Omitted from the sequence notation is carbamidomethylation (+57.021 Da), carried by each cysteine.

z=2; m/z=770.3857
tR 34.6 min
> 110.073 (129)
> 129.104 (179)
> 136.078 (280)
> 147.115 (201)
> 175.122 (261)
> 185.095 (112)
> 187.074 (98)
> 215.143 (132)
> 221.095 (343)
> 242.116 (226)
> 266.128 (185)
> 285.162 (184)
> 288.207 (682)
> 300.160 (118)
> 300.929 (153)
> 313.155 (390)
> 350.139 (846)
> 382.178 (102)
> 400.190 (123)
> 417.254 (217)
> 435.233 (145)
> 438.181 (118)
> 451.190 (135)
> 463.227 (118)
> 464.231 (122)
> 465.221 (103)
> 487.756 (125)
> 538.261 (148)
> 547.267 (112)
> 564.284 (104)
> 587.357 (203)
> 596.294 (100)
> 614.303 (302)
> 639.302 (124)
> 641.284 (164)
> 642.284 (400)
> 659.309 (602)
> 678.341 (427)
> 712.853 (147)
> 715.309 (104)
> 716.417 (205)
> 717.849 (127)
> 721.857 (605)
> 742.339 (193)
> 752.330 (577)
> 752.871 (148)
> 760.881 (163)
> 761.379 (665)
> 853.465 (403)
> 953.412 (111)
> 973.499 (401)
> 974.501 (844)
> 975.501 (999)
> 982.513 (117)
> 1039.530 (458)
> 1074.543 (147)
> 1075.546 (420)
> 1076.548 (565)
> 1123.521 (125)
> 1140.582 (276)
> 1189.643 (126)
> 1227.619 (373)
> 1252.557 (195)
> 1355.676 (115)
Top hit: PSGASTGEHEAVELR 0.99
Calculated mass: 1538.7325 Da | Mass error: +15.8 ppm | Backbone bonds with an ion: 12 of 14 | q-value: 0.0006 | Neutral mass: 1538.757 Da | Order not shown by the fragments: H9-E10, A11-V12
Ion assignments: imm. H (110.073); y1 (175.122); b2 (185.095); b3 (242.116); a4 (285.162); y2 (288.207); internal-EAV (300.160); b4 (313.155); b5-H2O (382.178); b5 (400.190); y3 (417.254); y5 (587.357); y13(2+) (678.341); y14-H2O(2+) (712.853); y14(2+) (721.857); prec-H2O(2+) (761.379); y7 (853.465); b10 (953.412); y8 (982.513); y9 (1039.530); b12 (1123.521); y10 (1140.582); y11 (1227.619); b13 (1252.557); y13 (1355.676)

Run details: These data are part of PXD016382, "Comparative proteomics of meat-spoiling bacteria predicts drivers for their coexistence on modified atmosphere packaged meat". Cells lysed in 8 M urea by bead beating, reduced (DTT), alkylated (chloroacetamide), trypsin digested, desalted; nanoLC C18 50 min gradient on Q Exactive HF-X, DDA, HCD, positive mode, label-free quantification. Sample conditions: material: bacterial cells; medium: meat simulation medium; time: exponential growth phase. enzyme=trypsin. Acquisition: HCD on Q Exactive HF-X.